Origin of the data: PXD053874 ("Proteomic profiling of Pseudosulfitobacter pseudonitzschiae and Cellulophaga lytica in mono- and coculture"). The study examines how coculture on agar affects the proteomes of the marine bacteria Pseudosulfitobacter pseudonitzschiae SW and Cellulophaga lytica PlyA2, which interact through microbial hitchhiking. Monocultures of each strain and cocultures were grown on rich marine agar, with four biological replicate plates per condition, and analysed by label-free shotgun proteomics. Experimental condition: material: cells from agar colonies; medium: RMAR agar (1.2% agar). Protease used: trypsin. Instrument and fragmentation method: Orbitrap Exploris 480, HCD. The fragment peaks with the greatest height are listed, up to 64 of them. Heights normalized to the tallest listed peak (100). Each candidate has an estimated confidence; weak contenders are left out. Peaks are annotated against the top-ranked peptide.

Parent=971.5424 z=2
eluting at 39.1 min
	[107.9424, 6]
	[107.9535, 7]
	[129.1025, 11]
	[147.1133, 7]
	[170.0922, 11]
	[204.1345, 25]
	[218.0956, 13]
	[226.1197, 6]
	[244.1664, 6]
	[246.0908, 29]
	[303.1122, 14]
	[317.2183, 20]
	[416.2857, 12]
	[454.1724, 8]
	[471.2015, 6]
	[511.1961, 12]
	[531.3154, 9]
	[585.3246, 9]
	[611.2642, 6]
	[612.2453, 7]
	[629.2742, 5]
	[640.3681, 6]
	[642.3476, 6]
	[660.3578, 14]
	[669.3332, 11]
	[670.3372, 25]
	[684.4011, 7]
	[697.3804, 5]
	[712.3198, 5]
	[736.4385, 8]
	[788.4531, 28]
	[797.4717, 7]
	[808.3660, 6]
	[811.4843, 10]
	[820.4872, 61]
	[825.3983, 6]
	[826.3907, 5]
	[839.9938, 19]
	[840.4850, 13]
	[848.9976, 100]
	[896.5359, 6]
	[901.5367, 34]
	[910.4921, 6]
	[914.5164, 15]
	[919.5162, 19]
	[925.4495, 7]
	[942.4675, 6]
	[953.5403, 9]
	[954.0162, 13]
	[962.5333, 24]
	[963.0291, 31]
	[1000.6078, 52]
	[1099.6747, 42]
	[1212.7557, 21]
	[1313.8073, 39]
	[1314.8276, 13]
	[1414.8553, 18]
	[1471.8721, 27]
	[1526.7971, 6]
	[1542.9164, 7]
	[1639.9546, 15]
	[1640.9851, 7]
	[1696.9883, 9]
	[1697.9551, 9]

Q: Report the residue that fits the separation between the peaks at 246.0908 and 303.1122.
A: The distance between the peaks is 57.0214, which fits the residue mass of glycine (G), 57.0215.

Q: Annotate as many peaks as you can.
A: 848.9976 (y17++), 820.4872 (y16++), 1000.6078 (y9), 1099.6747 (y10), 1313.8073 (y12), 901.5367 (y8), 963.0291 (precursor-NH3++), 246.0908 (b2), 788.4531 (y7), 1471.8721 (y14), 204.1345 (y2), 962.5333 (precursor-H2O++), 1212.7557 (y11), 317.2183 (y3), 839.9938 (y17-H2O++), 1414.8553 (y13), 914.5164 (y18++), 1639.9546 (y16), 660.3578 (y6), 303.1122 (b3), 840.4850 (y17-NH3++), 218.0956 (a2), 416.2857 (y4), 511.1961 (b6-NH3), 129.1025 (y1-H2O), 811.4843 (y16-H2O++), 531.3154 (y5), 1696.9883 (y17), 454.1724 (b5-NH3), 736.4385 (y14++), 147.1133 (y1), 612.2453 (b7-NH3), 925.4495 (b10-NH3), 1542.9164 (y15), 471.2015 (b5), 942.4675 (b10), 611.2642 (b7-H2O), 1526.7971 (b15), 825.3983 (b9-H2O), 642.3476 (y6-H2O), 226.1197 (internal GPA), 697.3804 (b14-H2O++), 629.2742 (b7)

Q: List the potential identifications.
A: NMGPAGTTLVVIKEDVLGK, secure, 99%

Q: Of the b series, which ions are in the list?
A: b2, b3, b5, b7, b10 and b15.

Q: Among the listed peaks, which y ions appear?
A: y1, y2, y3, y4, y5, y6, y7, y8, y9, y10, y11, y12, y13, y14, y15, y16, y17 and y18.

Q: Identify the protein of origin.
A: Phosphoserine aminotransferase (serC, F0RCS5, Cellulophaga lytica), residues 192 to 210.

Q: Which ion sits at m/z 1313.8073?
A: The ion observed at m/z 1313.8073 is y12. It represents the last 12 residues (TLVVIKEDVLGK), charge 1+.